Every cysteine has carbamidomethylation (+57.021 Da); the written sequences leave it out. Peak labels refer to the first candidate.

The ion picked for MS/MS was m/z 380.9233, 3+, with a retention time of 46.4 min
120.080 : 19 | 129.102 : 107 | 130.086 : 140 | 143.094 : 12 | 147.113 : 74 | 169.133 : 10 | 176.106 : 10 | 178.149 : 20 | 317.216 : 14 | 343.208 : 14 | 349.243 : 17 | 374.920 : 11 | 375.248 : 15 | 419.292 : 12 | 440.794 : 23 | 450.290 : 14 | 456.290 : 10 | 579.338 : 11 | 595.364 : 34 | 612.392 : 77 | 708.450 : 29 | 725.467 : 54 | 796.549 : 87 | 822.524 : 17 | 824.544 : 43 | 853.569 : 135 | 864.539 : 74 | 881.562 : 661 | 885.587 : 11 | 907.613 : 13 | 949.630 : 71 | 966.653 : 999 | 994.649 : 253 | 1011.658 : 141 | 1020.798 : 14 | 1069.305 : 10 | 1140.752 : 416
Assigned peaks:
ion	m/z
b2-NH3++	120.080
y1-H2O+	129.102
y1-NH3+	130.086
y1+	147.113
y3+	317.216
b3+	343.208
p-H2O+++	374.920
p-NH3+++	375.248
b4+	456.290
b5-NH3+	595.364
b5+	612.392
b6-NH3+	708.450
b6+	725.467
a7+	796.549
b7+	824.544
a8+	853.569
b8-NH3+	864.539
b8+	881.562
y8+	885.587
y9-H2O+	966.653
b9+	994.649
p+	1140.752
Likeliest peptide: RVSLRLVGLK - high, 99%
Formula: C51H97N17O12 | Calculated monoisotopic mass: 1139.7503 Da | Mass error: -1.9 ppm | Explained intensity: 89% | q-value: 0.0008 | Protein match: Fatty acid synthase (FASN, P49327) | Protein positions: 1383-1392 | Order taken from the database: R1-V2

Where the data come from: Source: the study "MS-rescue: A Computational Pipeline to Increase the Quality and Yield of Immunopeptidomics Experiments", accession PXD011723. This one is from Homo sapiens. Immunopeptidomics of the Jurkat T-cell leukemia line, in which HLA class I peptides were isolated after cell lysis with different detergents at concentrations above or below their critical micelle concentration. The data serve to test a computational pipeline that refines peptide-spectrum assignment using the HLA allele binding specificities of the cell line. Conditions of this sample: strain: Jurkat; material: cells; health: T-cell acute lymphoblastic leukemia; treatment: lysis with Triton X-100; dose: 0.113% (w/v); detergent concentration: high relative to critical micelle concentration; extract: HLA class I immunoprecipitation (W6/32); fraction: pooled odd fractions. Keep in mind that nobody digested this sample with a protease before measuring it. Analysis was carried out on Orbitrap Fusion Lumos.